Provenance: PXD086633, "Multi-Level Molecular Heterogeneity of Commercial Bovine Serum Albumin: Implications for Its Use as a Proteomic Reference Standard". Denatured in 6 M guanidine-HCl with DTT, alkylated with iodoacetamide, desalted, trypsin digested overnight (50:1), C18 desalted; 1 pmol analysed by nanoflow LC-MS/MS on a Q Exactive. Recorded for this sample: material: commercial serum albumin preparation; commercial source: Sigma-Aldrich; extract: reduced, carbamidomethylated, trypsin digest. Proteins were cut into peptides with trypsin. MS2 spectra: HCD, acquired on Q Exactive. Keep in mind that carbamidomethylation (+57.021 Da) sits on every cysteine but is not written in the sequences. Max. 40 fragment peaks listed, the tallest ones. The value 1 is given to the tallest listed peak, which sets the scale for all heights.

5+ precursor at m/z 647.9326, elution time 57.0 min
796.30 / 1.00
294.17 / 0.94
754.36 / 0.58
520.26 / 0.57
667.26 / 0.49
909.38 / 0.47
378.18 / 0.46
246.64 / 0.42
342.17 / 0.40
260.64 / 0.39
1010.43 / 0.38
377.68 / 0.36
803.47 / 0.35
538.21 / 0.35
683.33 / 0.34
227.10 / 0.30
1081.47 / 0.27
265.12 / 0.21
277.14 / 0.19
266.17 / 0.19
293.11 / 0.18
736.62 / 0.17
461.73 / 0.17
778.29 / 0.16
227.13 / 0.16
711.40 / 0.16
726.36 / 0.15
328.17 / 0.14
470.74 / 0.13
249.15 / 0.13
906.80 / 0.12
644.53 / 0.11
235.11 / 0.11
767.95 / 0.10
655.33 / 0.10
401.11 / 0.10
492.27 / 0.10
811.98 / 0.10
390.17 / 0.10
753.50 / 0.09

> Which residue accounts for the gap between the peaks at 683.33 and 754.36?
Observed 71.03, residue mass 71.04, matched to alanine (A).

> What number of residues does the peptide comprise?
27 residues.

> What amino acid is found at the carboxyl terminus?
K = lysine.

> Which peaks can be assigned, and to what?
227.10 int(PE), 235.11 int(YA), 260.64 b(4) 2+, 265.12 int(EY-CO), 266.17 a(2), 277.14 b(2)-NH3, 293.11 int(EY), 294.17 b(2), 342.17 b(5) 2+, 377.68 b(6) 2+, 378.18 y(3), 390.17 int(PEY), 461.73 b(8)-H2O 2+, 470.74 b(8) 2+, 492.27 a(4), 520.26 b(4), 538.21 y(4), 644.53 prec-NH3 5+, 655.33 a(5), 667.26 y(5), 683.33 b(5), 711.40 b(12) 2+, 754.36 b(6), 767.95 b(13) 2+, 778.29 y(6)-H2O, 796.30 y(6), 803.47 b(14) 2+, 909.38 y(7), 1010.43 y(8), 1081.47 y(9)

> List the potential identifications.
{"RHPEYAVSVLLRLAKEYEATLEECCAK": "99%"}